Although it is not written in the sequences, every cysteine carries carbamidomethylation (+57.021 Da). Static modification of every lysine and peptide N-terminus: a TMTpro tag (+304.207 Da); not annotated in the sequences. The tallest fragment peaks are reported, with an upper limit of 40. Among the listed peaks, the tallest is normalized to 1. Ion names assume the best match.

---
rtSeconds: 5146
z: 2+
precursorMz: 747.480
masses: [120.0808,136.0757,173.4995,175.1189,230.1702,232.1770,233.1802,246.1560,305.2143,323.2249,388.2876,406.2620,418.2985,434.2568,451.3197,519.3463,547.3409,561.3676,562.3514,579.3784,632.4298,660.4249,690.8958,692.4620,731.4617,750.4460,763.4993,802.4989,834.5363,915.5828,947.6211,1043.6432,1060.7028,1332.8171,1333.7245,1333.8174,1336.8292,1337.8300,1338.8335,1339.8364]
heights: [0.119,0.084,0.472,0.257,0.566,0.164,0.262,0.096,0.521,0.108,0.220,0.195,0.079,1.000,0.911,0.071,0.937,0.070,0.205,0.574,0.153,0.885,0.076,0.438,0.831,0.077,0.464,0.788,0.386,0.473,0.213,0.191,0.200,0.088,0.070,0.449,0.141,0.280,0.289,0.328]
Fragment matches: y1 = 451.3197, y2 = 579.3784, y3 = 692.4620, y4 = 763.4993, y5 = 834.5363, y6 = 947.6211, y7 = 1060.7028, b1 = 434.2568, b2 = 547.3409, b3 = 660.4249, b4 = 731.4617, b5 = 802.4989, b6 = 915.5828, b7 = 1043.6432, y2-H2O = 561.3676, y2-NH3 = 562.3514, a1 = 406.2620, a2 = 519.3463, a3 = 632.4298, tag ion = 305.2143
Best hit: ELLAALQK (confidence 0.99)
Calculated monoisotopic mass: 1492.9474 Da
Explained intensity: 69%
Cleavages seen: 7 of 7
Species: Rattus norvegicus
Measured neutral mass: 1492.945 Da

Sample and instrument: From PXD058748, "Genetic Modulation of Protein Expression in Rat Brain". This one is from Rattus norvegicus. Sample details: material: whole brain. Digested with trypsin. Fragmentation: HCD; instrument: Orbitrap Fusion.